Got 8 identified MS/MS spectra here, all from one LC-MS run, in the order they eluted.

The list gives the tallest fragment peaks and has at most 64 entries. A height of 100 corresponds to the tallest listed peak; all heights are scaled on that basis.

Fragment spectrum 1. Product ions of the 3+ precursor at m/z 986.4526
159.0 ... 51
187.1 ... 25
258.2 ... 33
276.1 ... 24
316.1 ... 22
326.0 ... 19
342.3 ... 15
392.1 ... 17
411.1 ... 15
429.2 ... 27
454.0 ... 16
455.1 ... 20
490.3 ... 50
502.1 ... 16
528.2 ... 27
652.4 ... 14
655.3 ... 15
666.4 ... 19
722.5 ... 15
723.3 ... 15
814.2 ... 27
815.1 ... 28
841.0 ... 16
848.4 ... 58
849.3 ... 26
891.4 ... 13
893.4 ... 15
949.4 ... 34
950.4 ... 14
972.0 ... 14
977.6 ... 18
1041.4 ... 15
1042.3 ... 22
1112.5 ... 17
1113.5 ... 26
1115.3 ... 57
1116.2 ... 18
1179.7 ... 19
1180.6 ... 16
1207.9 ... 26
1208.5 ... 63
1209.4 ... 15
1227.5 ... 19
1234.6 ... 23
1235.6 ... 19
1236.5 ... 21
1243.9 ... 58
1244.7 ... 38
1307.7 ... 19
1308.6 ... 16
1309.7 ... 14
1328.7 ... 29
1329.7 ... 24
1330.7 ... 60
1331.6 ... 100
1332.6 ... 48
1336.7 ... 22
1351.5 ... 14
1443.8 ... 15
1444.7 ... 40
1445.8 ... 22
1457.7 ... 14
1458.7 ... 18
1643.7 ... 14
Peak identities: y2 +EK = 276.1, y4 +TL = 490.3, y14++ = 814.2, y19++ = 1115.3, y20++ +E = 1179.7, y21++ +G = 1208.5, y22++ +A = 1243.9, y24++ +GE = 1336.7, y24+++ = 891.4, b13 = 1330.7, b4-NH3 = 326.0, b5-NH3 = 455.1, a3 = 258.2, a9 = 848.4, b23++ or y22-H2O++ = 1234.6
Putative IDs:
1. NGNGEAGEFLPEDFRDGEYEAAVTLEK (prob. 90%)
Chemical formula: C128H189N33O48
Calculated mass: 2956.3363 Da
Share of listed intensity explained: 33%
Backbone bonds with an ion: 8 of 26
Stretches of unproven order: N1-N3, G4-E5, F9-D13, F14-V23, T24-L25, E26-K27

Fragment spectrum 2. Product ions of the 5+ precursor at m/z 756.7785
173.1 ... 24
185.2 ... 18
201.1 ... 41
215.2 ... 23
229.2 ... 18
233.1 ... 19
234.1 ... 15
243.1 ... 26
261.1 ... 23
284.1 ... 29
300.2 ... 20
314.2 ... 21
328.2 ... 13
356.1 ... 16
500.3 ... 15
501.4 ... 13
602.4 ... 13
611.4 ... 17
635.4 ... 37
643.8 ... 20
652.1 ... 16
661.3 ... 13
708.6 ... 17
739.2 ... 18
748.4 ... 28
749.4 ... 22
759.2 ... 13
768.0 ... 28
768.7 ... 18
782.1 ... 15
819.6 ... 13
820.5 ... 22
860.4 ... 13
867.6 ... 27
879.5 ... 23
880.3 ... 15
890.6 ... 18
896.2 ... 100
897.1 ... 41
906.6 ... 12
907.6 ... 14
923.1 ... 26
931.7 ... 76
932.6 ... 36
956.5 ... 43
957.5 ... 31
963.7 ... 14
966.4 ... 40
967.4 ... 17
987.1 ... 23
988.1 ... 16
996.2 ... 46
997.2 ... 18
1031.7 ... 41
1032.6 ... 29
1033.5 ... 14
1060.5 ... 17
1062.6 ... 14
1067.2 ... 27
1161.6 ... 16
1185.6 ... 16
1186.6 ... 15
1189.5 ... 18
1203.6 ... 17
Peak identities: y2 +HK = 284.1, y8 = 956.5, y10 +TK = 1185.6, y11++ +T = 643.8, y12++ +E = 708.6, y15++ +GNF = 867.6, y17++ +AG = 931.7, y18++ +E = 996.2, y19++ +A = 1031.7, y20++ +A = 1067.2, b2 +EM = 261.1, b11++ = 611.4, b14++ +VVD = 768.0, b3-H2O = 356.1, b11-H2O = 1203.6, a2 = 233.1, y8 iso1 = 957.5
Putative IDs:
1. EMIESMKEGSVVVDLAAEAGGNFETTKPGELYIHK (prob. 90%)
Chemical formula: C165H263N41O56S2
Calculated mass: 3778.8434 Da
Share of listed intensity explained: 32%
Backbone bonds with an ion: 13 of 34
Stretches of unproven order: E1-M2, I3-V11, V12-D14, A19-G20, G21-F23, T26-K27, P28-I33, H34-K35

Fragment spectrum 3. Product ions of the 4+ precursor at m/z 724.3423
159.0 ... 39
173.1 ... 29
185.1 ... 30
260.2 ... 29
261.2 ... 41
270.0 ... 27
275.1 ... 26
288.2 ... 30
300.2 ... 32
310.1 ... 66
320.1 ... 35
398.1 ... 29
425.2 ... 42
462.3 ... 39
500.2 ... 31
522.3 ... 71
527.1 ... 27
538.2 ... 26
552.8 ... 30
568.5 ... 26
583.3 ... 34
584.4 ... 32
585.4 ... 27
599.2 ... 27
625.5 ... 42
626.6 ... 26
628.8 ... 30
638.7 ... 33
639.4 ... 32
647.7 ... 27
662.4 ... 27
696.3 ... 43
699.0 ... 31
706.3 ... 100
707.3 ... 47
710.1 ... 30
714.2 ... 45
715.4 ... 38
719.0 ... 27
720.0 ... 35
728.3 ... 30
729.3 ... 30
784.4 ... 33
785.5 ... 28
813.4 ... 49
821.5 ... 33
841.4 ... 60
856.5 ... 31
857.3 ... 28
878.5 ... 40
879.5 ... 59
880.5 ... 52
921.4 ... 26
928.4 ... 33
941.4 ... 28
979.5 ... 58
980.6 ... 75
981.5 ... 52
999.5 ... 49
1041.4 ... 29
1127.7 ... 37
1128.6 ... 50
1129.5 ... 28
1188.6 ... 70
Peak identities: y4 = 462.3, y5 +H = 599.2, y6 +E = 728.3, y7 +L = 841.4, y8 +S = 928.4, y9 +A = 999.5, y10 +E = 1128.6, y15++ = 821.5, y17++ +QA = 921.4, b8 = 941.4, y10 iso1 = 1129.5
Putative IDs:
1. (pyro)-QVEQEKSELQAALEEAEASLEHEEGK (prob. 99%)
Chemical formula: C121H192N32O50
Calculated mass: 2893.3465 Da
Share of listed intensity explained: 16%
Backbone bonds with an ion: 10 of 25
Stretches of unproven order: Q1-E8, Q10-A11, A12-A16, E23-K26

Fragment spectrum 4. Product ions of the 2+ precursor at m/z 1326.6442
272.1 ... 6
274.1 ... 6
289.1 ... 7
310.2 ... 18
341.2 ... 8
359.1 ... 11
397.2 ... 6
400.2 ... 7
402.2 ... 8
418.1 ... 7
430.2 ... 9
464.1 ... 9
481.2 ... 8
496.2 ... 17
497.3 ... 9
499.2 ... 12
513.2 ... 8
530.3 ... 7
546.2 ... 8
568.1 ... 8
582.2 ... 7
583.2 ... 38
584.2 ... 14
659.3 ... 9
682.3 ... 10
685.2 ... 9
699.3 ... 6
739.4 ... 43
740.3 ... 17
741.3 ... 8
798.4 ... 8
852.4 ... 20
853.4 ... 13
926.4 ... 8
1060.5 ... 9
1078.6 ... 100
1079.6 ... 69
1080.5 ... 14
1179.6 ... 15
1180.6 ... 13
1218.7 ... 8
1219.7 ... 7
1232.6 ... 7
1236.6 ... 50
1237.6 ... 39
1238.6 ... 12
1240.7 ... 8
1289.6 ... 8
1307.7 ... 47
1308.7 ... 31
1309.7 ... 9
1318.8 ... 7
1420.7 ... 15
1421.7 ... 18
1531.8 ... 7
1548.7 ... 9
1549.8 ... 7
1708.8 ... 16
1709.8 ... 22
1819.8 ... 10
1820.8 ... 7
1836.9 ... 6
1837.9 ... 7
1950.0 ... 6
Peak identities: y2 +YK = 310.2, y3 +W = 496.2, y4 +S = 583.2, y5 +V = 682.3, y6 +G = 739.4, y7 +I = 852.4, y9 +PE = 1078.6, y10 +T = 1179.6, y11 +G = 1236.6, y12 +A = 1307.7, y13 +L = 1420.7, y14 +Q = 1548.7, y15 +C(cam) = 1708.8, y16 +Q = 1836.9, y17 +L = 1950.0, b12 = 1232.6, y9-H2O = 1060.5, y11-H2O = 1218.7, y12-H2O = 1289.6, y14-NH3 = 1531.8, y16-NH3 = 1819.8, b8-H2O = 685.2, b9-H2O = 798.4, b10-H2O = 926.4, a5 = 430.2, y4 iso1 = 584.2, y6 iso1 = 740.3, y7 iso1 = 853.4, y9 iso1 = 1079.6, y10 iso1 = 1180.6, y11 iso1 = 1237.6, y12 iso1 = 1308.7, y14 iso1 = 1549.8, y16-NH3 iso1 = 1820.8, y16 iso1 = 1837.9
Putative IDs:
1. VSVGDSASLQC(cam)QLAGTPEIGVSWYK (prob. 90%)
Chemical formula: C116H182N30O39S
Calculated mass: 2651.2901 Da
Share of listed intensity explained: 73%
Backbone bonds with an ion: 15 of 24
Stretches of unproven order: V1-S8, P17-E18, Y24-K25

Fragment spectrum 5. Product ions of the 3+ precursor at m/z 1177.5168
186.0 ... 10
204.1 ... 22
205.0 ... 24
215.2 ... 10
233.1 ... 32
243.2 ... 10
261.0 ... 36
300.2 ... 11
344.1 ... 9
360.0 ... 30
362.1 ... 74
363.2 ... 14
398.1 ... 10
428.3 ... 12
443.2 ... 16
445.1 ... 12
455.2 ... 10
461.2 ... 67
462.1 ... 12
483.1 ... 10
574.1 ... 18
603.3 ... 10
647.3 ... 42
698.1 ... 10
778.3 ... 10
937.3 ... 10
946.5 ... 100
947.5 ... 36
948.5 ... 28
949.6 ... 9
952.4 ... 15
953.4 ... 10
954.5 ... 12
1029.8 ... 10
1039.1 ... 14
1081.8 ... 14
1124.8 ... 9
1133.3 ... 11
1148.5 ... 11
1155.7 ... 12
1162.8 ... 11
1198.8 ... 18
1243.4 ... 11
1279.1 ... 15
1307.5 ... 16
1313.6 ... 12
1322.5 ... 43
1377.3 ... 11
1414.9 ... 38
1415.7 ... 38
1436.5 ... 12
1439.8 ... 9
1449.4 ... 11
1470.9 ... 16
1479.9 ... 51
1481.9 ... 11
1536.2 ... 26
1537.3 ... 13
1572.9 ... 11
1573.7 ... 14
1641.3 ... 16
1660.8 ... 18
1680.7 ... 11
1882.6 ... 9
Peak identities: y2 +GK = 204.1, y3 +G = 261.0, y4 +V = 360.0, y6 +WT = 647.3, y7 +M = 778.3, y9 +PA = 946.5, y11 +SD = 1148.5, y26++ = 1414.9, b2 +TM = 233.1, b3 +E = 362.1, b5 +VL = 574.1, y2-H2O = 186.0, y3-H2O = 243.2, b3-H2O = 344.1, a2 = 205.0, b4-H2O or y5-H2O = 443.2, y5 or b4 = 461.2, b25++ or y25-H2O++ = 1377.3, b3 iso1 = 363.2, y9 iso1 = 947.5
Putative IDs:
1. TMEVLEGESC(cam)SFEC(cam)VLSHESASDPAMWTVGGK (prob. 90%)
Chemical formula: C148H228N38O54S4
Calculated mass: 3529.5146 Da
Share of listed intensity explained: 48%
Backbone bonds with an ion: 11 of 31
Stretches of unproven order: T1-M2, V4-L5, G7-A21, S22-D23, P24-A25, W27-T28, G31-K32

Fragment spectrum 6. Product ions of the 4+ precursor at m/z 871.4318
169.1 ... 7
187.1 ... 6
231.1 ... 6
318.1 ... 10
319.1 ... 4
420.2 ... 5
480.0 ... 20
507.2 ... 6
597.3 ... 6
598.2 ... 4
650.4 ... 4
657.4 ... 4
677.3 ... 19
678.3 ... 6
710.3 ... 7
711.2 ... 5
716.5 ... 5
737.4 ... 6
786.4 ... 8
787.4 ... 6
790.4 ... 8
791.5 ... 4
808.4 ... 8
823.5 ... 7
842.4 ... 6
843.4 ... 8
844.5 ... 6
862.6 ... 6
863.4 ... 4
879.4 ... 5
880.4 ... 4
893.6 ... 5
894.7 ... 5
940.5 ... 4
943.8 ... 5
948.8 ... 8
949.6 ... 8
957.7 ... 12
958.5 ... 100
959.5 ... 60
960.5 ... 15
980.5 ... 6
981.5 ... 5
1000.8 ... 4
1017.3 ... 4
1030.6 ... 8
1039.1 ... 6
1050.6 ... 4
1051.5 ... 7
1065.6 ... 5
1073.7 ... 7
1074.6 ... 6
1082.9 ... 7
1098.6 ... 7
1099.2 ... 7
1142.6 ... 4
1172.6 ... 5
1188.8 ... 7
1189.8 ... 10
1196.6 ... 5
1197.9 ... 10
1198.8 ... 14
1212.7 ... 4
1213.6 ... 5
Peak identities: y4 = 420.2, y5 +S = 507.2, y7 +GL = 677.3, y8 +L = 790.4, y10 +PA = 958.5, y10++ = 480.0, y12 +TI = 1172.6, b5 = 597.3, b6 +L = 710.3, b7 +I = 823.5, b11++ = 650.4, b17++ = 957.7, b18++ +Y = 1039.1, y9-H2O = 843.4, y10-H2O = 940.5, b17-H2O++ or b17-NH3++ = 948.8, b21-H2O++ or b21-NH3++ = 1197.9, y7 iso1 = 678.3, y8 iso1 = 791.5, y10 iso1 = 959.5
Putative IDs:
1. QSHMLLIEDMTKEDAGNYSFTIPALGLSTSGR (prob. 99%)
Chemical formula: C150H240N40O51S2
Calculated mass: 3481.6858 Da
Share of listed intensity explained: 53%
Backbone bonds with an ion: 12 of 31
Stretches of unproven order: Q1-L5, E8-T11, K12-N17, S19-F20, T21-I22, P23-A24, G26-L27, T29-R32

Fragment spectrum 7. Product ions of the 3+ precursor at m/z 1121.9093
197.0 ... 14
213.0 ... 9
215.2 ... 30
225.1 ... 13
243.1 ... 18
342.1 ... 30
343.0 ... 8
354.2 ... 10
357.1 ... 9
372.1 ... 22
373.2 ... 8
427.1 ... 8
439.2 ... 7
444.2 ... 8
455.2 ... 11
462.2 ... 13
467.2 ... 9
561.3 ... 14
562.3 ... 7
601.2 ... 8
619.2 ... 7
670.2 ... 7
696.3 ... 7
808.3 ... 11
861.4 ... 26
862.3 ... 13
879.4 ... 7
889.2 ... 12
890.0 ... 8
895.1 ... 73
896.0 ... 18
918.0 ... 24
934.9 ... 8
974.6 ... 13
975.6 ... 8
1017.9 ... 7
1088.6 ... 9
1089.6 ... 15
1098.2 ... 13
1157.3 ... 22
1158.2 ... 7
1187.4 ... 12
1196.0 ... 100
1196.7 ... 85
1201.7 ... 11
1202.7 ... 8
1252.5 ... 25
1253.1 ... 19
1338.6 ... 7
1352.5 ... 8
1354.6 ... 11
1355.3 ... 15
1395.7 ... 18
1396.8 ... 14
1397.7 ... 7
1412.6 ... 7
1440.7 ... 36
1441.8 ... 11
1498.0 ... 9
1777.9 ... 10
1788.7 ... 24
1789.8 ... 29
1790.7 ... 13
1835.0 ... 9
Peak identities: y4 = 462.2, y5 +V = 561.3, y10 = 1088.6, y11 +L = 1201.7, y11++ = 601.2, y12 +H = 1338.6, y13 +G = 1395.7, y17++ = 889.2, y20++ +SLG = 1017.9, y26++ = 1354.6, b2 +EI = 243.1, b3 +E = 372.1, y3-H2O = 357.1, y4-H2O = 444.2, b2-H2O = 225.1, b3-H2O = 354.2, b4-H2O = 467.2, b7-H2O = 696.3, a2 = 215.2, y8 or b8 = 861.4, y23++ or b23++ = 1196.0, y24++ or b24++ = 1252.5, y5 iso1 = 562.3, y11 iso1 = 1202.7, y13 iso1 = 1396.8
Putative IDs:
1. EIEIGDGFLPVC(cam)SLGPGQVGHLNLGQDVSSLR (prob. 90%)
Chemical formula: C146H235N41O48S
Calculated mass: 3362.6929 Da
Share of listed intensity explained: 39%
Backbone bonds with an ion: 11 of 31
Stretches of unproven order: E1-I2, I4-D6, G7-C12, S13-G15, P16-V19, N23-D27, S29-R32

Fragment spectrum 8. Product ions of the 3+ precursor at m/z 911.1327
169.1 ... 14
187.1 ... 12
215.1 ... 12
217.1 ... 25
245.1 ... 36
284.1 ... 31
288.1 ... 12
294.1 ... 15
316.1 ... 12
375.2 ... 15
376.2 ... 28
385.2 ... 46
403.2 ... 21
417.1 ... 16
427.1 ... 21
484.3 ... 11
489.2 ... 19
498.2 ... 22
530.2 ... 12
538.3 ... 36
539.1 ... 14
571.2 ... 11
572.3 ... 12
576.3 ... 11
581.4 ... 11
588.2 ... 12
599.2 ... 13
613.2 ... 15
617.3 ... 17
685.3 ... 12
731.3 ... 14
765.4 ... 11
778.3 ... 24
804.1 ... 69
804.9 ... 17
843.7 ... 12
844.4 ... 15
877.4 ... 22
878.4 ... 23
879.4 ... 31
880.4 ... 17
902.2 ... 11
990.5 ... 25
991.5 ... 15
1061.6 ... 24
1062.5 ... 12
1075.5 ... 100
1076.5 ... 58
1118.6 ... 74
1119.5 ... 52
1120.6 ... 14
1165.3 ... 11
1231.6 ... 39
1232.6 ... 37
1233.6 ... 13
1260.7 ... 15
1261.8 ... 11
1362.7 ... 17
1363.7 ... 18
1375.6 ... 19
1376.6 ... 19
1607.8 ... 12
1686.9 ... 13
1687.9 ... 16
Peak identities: y3 +VEK = 375.2, y4++ +I = 245.1, y6 +NY = 765.4, y7 +N = 879.4, y9 +PV = 1075.5, y9++ = 538.3, y12 +GGA = 1260.7, y13 +D = 1375.6, y16 +PTI = 1686.9, y16++ = 844.4, y21++ = 1165.3, b4 = 403.2, b6 +IT = 617.3, b17++ = 877.4, b3-H2O = 284.1, b4-H2O = 385.2, b5-H2O = 498.2, b6-H2O = 599.2, y7 iso1 = 880.4, y9 iso1 = 1076.5, y12 iso1 = 1261.8, y13 iso1 = 1376.6, y16 iso1 = 1687.9
Putative IDs:
1. DSVTITWEIPTIDGGAPVNNYIVEK (prob. 90%)
Chemical formula: C123H191N29O41
Calculated mass: 2730.3752 Da
Share of listed intensity explained: 42%
Backbone bonds with an ion: 11 of 24
Stretches of unproven order: D1-T4, I5-T6, W7-I9, P10-I12, G14-A16, N20-Y21, V23-K25

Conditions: Taxonomy: Homo sapiens. Label-free proteomic profiling of healthy human skeletal muscle biopsies from two groups, to describe molecular differences in muscle under physiological conditions. The proteomes of the two groups were compared as part of a combined morphological, transcriptomic and proteomic study. Experimental condition: material: skeletal muscle biopsy; clinical group: healthy (no neuromuscular disorder); extract: whole tissue protein lysate, tryptic digest. Protease: trypsin. Which instrument and fragmentation? Orbitrap Fusion Lumos and HCD. Fragments were measured at unit resolution, so match them within 0.5 m/z.